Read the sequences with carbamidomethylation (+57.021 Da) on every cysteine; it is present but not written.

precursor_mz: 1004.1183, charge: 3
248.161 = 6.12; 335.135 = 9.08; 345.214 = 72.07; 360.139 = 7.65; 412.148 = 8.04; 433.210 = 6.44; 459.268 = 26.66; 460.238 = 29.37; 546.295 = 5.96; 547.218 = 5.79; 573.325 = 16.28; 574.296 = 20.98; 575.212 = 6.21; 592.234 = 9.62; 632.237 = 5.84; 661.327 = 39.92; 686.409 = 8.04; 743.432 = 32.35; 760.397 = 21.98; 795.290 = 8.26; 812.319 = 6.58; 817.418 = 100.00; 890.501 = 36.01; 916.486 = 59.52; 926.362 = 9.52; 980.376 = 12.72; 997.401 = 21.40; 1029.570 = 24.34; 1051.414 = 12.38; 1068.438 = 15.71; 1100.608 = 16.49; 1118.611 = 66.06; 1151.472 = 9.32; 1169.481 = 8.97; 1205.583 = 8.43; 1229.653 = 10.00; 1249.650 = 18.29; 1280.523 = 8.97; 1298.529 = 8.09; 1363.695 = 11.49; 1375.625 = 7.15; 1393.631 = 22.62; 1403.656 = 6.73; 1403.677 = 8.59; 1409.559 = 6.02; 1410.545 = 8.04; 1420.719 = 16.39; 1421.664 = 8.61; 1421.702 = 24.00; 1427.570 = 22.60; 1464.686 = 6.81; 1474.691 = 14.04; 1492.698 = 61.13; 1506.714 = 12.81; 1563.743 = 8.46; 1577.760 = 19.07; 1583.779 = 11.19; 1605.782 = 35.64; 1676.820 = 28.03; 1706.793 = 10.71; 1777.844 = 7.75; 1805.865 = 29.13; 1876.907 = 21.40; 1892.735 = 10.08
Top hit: AGEGNYGYNAATEEYGNMIDFGILDPTK, firm, 99%
Error: -0.3 ppm
Share of listed intensity explained: 47%
Cleavages seen: 19 of 27
Residues the ladder does not order: A1-Y6, G7-Y8, I19-D20, T27-K28
Fragment assignments: y2 248.161, internal GNY 335.135, y3 345.214, internal TEE 360.139, b5-NH3 412.148, internal IDFG 433.210, y4 460.238, y5 573.325, b6-NH3 575.212, b6 592.234, b7-NH3 632.237, y6 686.409, y7 743.432, b8-NH3 795.290, b8 812.319, y8 890.501, b9 926.362, b10-NH3 980.376, b10 997.401, b11-NH3 1051.414, b11 1068.438, y10-H2O 1100.608, y10 1118.611, b12-H2O 1151.472, b12 1169.481, y11 1249.650, b13-H2O 1280.523, b13 1298.529, y12 1363.695, y13-NH3 1403.677, b14-H2O 1409.559, b14-NH3 1410.545, y13 1420.719, b14 1427.570, y14 1583.779, b18 1892.735

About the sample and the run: Taxonomy: Enterobacter cloacae. Sample conditions: strain: ATCC 23355; material: cell lysate; extract: streptavidin enrichment of click-labelled proteins. The enzyme used for digestion was trypsin. Analysis was carried out on Q Exactive Plus. The software merged each recognised isotope cluster into one peak at charge 1.